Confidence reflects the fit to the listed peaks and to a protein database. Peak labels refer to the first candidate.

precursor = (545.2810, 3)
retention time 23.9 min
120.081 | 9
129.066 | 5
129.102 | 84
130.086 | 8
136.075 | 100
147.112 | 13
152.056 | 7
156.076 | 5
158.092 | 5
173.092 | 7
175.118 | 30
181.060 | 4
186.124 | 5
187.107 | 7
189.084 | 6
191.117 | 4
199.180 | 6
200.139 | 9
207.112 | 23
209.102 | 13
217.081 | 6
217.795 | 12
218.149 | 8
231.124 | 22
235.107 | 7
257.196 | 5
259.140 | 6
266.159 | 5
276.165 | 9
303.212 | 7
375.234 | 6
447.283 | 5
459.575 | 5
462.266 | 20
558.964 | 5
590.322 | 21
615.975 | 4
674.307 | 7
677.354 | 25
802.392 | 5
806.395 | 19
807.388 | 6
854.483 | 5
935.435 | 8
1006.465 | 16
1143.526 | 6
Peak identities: 129.066 int. GA | 136.075 imm. Y | 158.092 y_1-17 | 175.118 y_1 | 187.107 int. SV | 189.084 int. ES-28 | 200.139 int. AK | 207.112 a_2 | 209.102 int. HA | 217.081 int. ES | 235.107 b_2 | 257.196 int. KK | 259.140 y_2-17 | 266.159 int. KH | 276.165 y_2 | 375.234 y_3 | 462.266 y_4 | 590.322 y_6 | 677.354 y_7 | 806.395 y_8 | 935.435 y_9 | 1006.465 y_10 | 1143.526 y_11
Possible sequences: {"YAKKHAEESGASVTR": 0.99}
Modifications: none | Calculated mass: 1632.8220 Da | Mass error: -0.5 ppm | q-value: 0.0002 | Observed mass: 1632.821 Da | Residues whose order the peaks leave open: Y1-A2, G10-A11

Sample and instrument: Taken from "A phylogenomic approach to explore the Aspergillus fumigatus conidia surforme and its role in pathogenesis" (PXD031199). Recorded for this sample: material: conidial surface peptides (trypsin shaving); medium: potato dextrose agar. The peptides result from digestion with trypsin. Instrument of acquisition: Q Exactive HF.